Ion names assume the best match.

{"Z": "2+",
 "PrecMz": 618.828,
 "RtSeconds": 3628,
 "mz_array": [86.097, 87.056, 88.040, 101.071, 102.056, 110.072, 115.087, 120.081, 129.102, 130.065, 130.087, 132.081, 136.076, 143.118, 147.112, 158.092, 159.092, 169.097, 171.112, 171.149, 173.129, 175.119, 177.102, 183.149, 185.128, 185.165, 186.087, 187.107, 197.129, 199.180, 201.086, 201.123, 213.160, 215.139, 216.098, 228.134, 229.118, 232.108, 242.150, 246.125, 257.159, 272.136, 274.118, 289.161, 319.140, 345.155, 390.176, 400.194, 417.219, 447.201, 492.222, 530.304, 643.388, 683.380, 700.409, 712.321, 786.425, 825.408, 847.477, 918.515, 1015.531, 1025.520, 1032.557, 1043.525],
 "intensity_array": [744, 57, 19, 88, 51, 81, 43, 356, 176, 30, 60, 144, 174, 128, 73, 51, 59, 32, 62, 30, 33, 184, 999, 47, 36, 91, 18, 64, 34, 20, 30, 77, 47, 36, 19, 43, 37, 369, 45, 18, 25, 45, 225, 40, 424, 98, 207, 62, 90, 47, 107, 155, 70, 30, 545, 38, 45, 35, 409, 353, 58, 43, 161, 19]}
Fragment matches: 175.119 is y1 +R | 289.161 is y2 +N | 417.219 is y3 +Q | 530.304 is y4 +I | 643.388 is y5 +L | 700.409 is y6 +G | 847.477 is y7 +F | 918.515 is y8 +A | 1032.557 is y9 +N | 319.140 is b2 +[Carbamidomethyl]-FN | 390.176 is b3 +A | 158.092 is y1-NH3 | 272.136 is y2-NH3 | 400.194 is y3-NH3 | 683.380 is y6-NH3 | 1015.531 is y9-NH3 | 177.102 is a1 | 143.118 is int GL-CO | 171.112 is int GL | 186.087 is int NA | 242.150 is int IQ | 86.097 is imm. L/I | 87.056 is imm. N | 101.071 is imm. Q | 120.081 is imm. F
Best match: [Carbamidomethyl]-FNAFGLIQNR (probable, 85%); something else (outside chance, 15%)
Mods: carbamidomethylation on the N-terminus
Explained intensity: 67%
Protein match: Enoyl reductase (ER) domain-containing protein (PHATRDRAFT_30246, B7GA85)
Protein positions: 288-297

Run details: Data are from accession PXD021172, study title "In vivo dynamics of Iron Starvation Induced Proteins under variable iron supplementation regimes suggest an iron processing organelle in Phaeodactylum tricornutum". Taxonomy: Phaeodactylum tricornutum. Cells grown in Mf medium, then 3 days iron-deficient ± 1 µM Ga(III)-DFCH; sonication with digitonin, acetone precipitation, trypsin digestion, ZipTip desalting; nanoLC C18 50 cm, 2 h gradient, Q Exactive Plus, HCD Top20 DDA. Experimental condition: material: cells. For digestion, trypsin was used. These spectra were measured on Q Exactive Plus.